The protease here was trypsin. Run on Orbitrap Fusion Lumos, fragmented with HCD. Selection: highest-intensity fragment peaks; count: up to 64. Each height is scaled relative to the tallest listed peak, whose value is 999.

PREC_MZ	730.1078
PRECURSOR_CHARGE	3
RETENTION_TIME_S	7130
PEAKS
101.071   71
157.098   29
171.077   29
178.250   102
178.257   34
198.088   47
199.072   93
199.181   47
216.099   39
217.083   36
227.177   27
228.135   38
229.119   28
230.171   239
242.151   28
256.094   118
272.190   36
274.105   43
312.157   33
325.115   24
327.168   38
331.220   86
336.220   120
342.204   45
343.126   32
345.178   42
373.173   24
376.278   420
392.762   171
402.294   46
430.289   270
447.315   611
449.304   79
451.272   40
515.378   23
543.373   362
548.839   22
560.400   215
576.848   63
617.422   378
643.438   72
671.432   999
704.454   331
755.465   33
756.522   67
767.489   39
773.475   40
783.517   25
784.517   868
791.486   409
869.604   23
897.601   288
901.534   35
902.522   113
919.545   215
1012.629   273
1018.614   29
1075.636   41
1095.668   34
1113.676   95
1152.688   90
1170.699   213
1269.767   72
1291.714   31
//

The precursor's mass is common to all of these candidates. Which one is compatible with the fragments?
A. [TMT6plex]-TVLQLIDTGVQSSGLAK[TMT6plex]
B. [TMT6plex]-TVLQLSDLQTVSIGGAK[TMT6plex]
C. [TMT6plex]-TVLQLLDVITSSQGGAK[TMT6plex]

Answer: A

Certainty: 0.99
Fragment annotation: 671.432 [b4], 784.517 [b5], 447.315 [y2], 376.278 [y1], 791.486 [y6], 617.422 [y4], 543.373 [b3], 704.454 [y5], 897.601 [b6], 1012.629 [b7], 430.289 [b2], 230.171 [tag ion], 919.545 [y7], 560.400 [y3], 1170.699 [b9], 256.094 [int(DTG-H2O)], 902.522 [y7-NH3], 1113.676 [b8], 199.072 [int(DT-H2O)], 1152.688 [b9-H2O], 331.220 [b1], 1269.767 [b10], 643.438 [a4], 101.071 [immonium Q], 756.522 [a5], 198.088 [int(QS-H2O)], 199.181 [int(LI-CO)], 402.294 [a2], 342.204 [int(LID)], 274.105 [int(DTG)], 345.178 [int(SSGL)], 1075.636 [y9], 451.272 [y7-H2O^2], 773.475 [y6-H2O], 767.489 [b5-NH3], 216.099 [int(QS)], 228.135 [int(VQ)], 217.083 [int(DT)], 272.190 [y3-NH3^2], 901.534 [y7-H2O], 1095.668 [b8-H2O], 1291.714 [y11], 1018.614 [y8], 157.098 [int(GV)], 242.151 [int(LQ)], 229.119 [int(ID)], 227.177 [int(LI)], 373.173 [int(DTGV)], 869.604 [a6], 515.378 [a3]